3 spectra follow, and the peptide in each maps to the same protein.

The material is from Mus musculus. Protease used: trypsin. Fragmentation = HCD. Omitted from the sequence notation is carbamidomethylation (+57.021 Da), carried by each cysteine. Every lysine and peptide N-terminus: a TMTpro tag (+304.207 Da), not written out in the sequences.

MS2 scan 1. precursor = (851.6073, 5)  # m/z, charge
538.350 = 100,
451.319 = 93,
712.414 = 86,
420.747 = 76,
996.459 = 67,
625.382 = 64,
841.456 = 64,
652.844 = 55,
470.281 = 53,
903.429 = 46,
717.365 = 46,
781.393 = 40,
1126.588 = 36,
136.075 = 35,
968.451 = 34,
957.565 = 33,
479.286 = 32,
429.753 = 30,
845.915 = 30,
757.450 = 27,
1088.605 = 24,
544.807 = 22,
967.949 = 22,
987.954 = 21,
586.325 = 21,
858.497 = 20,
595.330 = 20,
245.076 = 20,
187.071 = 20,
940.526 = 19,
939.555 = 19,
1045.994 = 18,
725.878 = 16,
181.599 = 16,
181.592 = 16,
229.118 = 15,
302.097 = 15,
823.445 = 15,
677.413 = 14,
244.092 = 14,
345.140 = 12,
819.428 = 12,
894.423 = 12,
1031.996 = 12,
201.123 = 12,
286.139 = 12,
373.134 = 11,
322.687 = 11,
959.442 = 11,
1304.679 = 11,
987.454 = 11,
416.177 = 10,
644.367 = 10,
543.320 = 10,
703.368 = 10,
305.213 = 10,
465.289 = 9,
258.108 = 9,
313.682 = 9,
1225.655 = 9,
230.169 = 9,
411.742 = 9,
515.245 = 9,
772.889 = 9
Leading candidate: THTLTVMTDEQEDEGVYTCVATNEVGEVESSSK (firm)
Fragment assignments:
538.350  y2
451.319  y1
712.414  y4
420.747  b5-H2O 2+
996.459  b15 2+
625.382  y3
841.456  y5
652.844  b9 2+
470.281  b6-H2O 2+
903.429  b13 2+
717.365  b10 2+
781.393  b11 2+
1126.588  y8
136.075  imm Y
968.451  b14 2+ isotope
957.565  b6
479.286  b6 2+
429.753  b5 2+
845.915  b12 2+
757.450  b4
1088.605  b7
544.807  b7 2+
967.949  b14 2+
987.954  b15-NH3 2+
586.325  b8-H2O 2+
858.497  b5
595.330  b8 2+
245.076  int(DE)
187.071  int(EG)
940.526  y6
939.555  b6-H2O
1045.994  b16 2+
229.118  int(EV)
302.097  int(DEG)
823.445  y5-H2O
244.092  int(NE)
345.140  int(TNE)
894.423  b13-H2O 2+
201.123  int(TV)
286.139  int(EGV)
373.134  int(DEQ)
322.687  b3 2+
959.442  b14-NH3 2+
1304.679  b9
987.454  b15-H2O 2+
416.177  int(ATNE)
644.367  b3
543.320  b2
305.213  whole tag
258.108  int(EQ)
313.682  b3-H2O 2+
1225.655  y9

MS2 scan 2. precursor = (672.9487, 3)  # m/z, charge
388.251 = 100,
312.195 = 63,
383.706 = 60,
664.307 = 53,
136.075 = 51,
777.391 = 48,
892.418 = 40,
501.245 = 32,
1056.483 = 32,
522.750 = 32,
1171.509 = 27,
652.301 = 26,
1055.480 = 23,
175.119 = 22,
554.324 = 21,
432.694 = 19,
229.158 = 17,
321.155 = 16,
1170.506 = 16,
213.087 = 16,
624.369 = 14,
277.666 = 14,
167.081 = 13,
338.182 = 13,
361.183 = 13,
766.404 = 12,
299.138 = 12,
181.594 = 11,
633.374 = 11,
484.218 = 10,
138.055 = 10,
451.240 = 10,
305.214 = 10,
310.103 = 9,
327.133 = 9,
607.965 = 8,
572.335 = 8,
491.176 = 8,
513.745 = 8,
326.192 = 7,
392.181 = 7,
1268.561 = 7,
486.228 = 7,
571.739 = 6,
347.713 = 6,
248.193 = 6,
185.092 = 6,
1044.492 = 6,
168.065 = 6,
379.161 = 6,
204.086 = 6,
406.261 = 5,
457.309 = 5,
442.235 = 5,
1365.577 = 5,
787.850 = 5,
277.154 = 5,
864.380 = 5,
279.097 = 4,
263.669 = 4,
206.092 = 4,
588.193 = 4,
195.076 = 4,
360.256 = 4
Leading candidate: T(ph)PS(ph)PDYDLYYYR (firm)
Fragment assignments:
664.307  y4
136.075  imm Y
777.391  y5
892.418  y6
501.245  y3
652.301  b3-H3PO4
1055.480  y7
175.119  y1
321.155  y2-NH3
1170.506  y8
338.182  y2
484.218  y3-NH3
305.214  whole tag
491.176  int(PDYD)
392.181  int(YDL)
486.228  b1
864.380  b5-H3PO4

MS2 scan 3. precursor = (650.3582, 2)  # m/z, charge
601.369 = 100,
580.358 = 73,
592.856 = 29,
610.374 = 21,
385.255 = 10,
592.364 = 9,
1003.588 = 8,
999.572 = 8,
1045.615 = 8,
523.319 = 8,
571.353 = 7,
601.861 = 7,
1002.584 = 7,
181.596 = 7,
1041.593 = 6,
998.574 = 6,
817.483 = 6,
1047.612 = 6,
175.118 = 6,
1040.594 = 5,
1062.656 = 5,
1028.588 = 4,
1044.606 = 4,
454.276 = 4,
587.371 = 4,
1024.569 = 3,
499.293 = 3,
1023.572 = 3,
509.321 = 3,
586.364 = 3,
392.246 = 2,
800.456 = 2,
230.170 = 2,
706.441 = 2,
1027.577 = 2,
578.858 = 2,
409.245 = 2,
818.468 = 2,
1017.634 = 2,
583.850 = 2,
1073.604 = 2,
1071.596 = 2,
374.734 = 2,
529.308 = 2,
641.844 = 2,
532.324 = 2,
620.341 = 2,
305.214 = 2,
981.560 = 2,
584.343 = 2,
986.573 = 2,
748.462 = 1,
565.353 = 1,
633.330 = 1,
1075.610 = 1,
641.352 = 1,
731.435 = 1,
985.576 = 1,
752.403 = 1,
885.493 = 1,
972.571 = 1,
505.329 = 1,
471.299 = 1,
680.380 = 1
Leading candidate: SLSRS(ph)PIR (firm)
Fragment assignments:
601.369  prec-H3PO4 2+
610.374  y5-H3PO4
385.255  y3
592.364  b3
817.483  b5-H3PO4
175.118  y1
454.276  y4-H3PO4
392.246  b1
409.245  b5-H3PO4 2+
374.734  b4 2+
641.844  prec-NH3 2+
305.214  whole tag
748.462  b4
641.352  prec-H2O 2+
731.435  b4-NH3
505.329  b2

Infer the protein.
Titin (Ttn, A2ASS6).